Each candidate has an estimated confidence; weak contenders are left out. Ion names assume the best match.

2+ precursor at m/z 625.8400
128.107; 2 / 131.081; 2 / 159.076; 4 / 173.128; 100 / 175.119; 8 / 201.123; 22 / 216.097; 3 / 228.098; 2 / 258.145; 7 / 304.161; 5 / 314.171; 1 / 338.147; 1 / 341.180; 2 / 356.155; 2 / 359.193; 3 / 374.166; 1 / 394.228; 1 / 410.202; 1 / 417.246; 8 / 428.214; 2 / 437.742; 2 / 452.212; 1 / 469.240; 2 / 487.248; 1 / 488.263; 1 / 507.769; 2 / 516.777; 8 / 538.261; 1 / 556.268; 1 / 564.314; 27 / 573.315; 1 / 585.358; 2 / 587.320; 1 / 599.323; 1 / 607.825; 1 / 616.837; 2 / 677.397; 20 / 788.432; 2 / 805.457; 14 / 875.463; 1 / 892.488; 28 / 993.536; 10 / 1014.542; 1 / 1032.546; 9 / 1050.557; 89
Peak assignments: 173.128 a2; 1050.557 y9; 892.488 y7; 564.314 y4; 201.123 b2; 677.397 y5; 805.457 y6; 993.536 y8; 1032.546 y9-H2O; 175.119 y1; 417.246 y3; 516.777 y9-H2O++; 258.145 b3; 304.161 y2; 159.076 internal-GT; 216.097 internal-SQ; 359.193 b4; 788.432 y6-NH3; 428.214 b5-H2O; 616.837 precursor-H2O++; 437.742 y7-H2O++; 341.180 b4-H2O; 131.081 internal-GT-CO; 556.268 b6-H2O; 394.228 y6-H2O++; 573.315 y10-H2O++; 374.166 internal-GTSQ; 875.463 y7-NH3; 488.263 y8-H2O++
Possible sequences: {"SIGTSQIFLER": "99%"}
Calculated monoisotopic mass: 1249.6667 Da; Error: -1.0 ppm; Intensity explained: 94%; Bonds covered: 9 of 10

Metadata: Experimental condition: run type: standard. These are HCD spectra. The peptides are synthetic standards.